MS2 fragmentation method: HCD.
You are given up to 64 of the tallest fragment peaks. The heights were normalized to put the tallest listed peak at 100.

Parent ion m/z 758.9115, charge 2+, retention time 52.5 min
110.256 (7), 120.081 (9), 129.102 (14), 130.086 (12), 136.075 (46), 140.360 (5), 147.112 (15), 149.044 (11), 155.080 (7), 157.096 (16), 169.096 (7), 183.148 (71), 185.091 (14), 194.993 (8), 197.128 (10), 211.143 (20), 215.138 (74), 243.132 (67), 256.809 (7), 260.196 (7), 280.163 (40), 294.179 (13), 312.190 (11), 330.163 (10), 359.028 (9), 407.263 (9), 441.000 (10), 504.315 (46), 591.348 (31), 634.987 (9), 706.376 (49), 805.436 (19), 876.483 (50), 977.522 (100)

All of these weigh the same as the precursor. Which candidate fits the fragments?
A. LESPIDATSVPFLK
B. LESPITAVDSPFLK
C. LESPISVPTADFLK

Best fit: B
b and y ions that find a matching peak: 7 for A, 11 for B and 6 for C.

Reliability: firm, 99%
Fragment assignments:
147.112	y1
260.196	y2
407.263	y3
504.315	y4
591.348	y5
706.376	y6
805.436	y7
876.483	y8
977.522	y9
243.132	b2
330.163	b3
129.102	y1-18
130.086	y1-17
215.138	a2
157.096	internal SP-28
183.148	internal PI-28
185.091	internal SP
211.143	internal PI
294.179	internal PIT-18
312.190	internal PIT
120.081	imm F